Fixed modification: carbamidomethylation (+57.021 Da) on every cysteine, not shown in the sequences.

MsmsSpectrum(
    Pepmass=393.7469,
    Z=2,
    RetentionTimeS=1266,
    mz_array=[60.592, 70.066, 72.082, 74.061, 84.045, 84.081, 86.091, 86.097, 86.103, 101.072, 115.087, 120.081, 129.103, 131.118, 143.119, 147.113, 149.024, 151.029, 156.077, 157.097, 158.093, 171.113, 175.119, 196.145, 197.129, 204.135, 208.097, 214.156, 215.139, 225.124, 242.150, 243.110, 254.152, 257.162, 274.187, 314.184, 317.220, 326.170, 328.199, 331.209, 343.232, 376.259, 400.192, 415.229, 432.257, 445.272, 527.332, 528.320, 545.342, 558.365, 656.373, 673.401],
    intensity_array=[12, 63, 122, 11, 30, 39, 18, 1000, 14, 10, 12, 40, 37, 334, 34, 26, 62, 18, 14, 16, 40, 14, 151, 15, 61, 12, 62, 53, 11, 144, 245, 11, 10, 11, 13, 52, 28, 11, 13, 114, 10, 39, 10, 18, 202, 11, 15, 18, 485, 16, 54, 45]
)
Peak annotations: 175.119 -> y1 +R | 274.187 -> y2 +V | 331.209 -> y3 +G | 432.257 -> y4 +T | 545.342 -> y5 +L | 673.401 -> y6 +Q | 242.150 -> b2 +LQ | 158.093 -> y1-NH3 | 257.162 -> y2-NH3 | 314.184 -> y3-NH3 | 415.229 -> y4-NH3 | 527.332 -> y5-H2O | 528.320 -> y5-NH3 | 656.373 -> y6-NH3 | 328.199 -> y6-H2O++ | 225.124 -> b2-NH3 | 214.156 -> a2 | 129.103 -> int(GV-CO) | 157.097 -> int(GV) | 197.129 -> int(LT-H2O) | 215.139 -> int(LT) | 72.082 -> imm. V | 74.061 -> imm. T | 84.045 -> imm. Q-NH3 | 86.097 -> imm. L/I | 101.072 -> imm. Q
Likeliest peptide: LQLTGVR (prob. 99%)
Calculated monoisotopic mass: 785.4759 Da | Bonds covered: 6 of 6 | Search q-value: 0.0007 | Residues the ladder does not order: none

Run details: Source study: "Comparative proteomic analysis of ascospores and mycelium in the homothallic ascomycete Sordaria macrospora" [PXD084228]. Species sampled: Sordaria macrospora. The study compares the proteomes of wild-type Sordaria macrospora sexual spores (ascospores) and vegetative mycelium to understand spore stress resistance. Three biological replicates per stage were analysed by label-free quantitative LC-MS after gel fractionation of each sample. Conditions of this sample: genotype: wild type; medium: SWG medium. Digestion: trypsin. MS2 spectra: HCD, acquired on Q Exactive HF.